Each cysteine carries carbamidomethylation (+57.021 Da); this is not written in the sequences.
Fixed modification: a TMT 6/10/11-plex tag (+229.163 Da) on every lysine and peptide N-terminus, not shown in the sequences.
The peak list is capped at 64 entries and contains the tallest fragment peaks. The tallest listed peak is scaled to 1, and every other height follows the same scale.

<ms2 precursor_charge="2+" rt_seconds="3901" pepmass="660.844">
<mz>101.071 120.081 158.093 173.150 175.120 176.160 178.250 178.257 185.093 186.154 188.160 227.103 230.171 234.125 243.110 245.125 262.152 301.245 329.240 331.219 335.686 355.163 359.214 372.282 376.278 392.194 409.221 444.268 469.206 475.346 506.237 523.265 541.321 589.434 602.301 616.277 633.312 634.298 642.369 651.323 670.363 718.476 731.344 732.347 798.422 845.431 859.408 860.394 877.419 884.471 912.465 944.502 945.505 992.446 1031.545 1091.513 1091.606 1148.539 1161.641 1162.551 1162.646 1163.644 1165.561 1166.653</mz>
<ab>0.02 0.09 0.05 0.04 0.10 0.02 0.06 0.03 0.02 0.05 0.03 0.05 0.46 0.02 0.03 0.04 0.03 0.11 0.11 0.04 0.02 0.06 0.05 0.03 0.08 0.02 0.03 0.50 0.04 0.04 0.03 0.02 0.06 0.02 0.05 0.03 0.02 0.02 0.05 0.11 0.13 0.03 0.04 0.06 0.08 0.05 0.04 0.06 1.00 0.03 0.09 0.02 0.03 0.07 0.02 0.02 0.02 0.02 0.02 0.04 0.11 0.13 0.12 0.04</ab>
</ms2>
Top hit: VDPEQNFSR [high, 99%]
Molecular formula: C54[13C]4H90N15[15N]O19
Calculated mass: 1319.6673 Da
Share of listed intensity explained: 72%
Bond coverage: 8 of 8
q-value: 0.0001
Source protein: Arylsulfotransferase (Dhaf_0171, B8FZF6)
Location: 377-385
Species: Desulfitobacterium hafniense
Order taken from the database: none
Fragment ions: 101.07 Imm-Q, 120.08 Imm-F, 158.09 y1-NH3, 175.12 y1, 227.10 int(PE), 230.17 cleaved tag, 243.11 int(QN), 245.13 y2-NH3, 262.15 y2, 301.25 a1, 329.24 b1, 355.16 int(PEQ), 392.19 y3-NH3, 409.22 y3, 444.27 b2, 469.21 int(PEQN), 506.24 y4-NH3, 523.27 y4, 541.32 b3, 616.28 int(PEQNF), 633.31 y5-H2O, 634.30 y5-NH3, 642.37 a4, 651.32 y5, 670.36 b4, 798.42 b5, 859.41 y7-H2O, 860.39 y7-NH3, 877.42 y7, 884.47 a6, 912.47 b6, 992.45 y8

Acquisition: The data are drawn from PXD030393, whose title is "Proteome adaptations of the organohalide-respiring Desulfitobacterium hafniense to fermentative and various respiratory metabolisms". This one is from Desulfitobacterium hafniense DCB-2. Sample conditions: strain: DCB-2; material: cells; extract: OFF-Gel peptide fraction; fraction: 01. Protein cleavage by trypsin. Mass spectrometer: Orbitrap Fusion Lumos. Fragmentation method: HCD.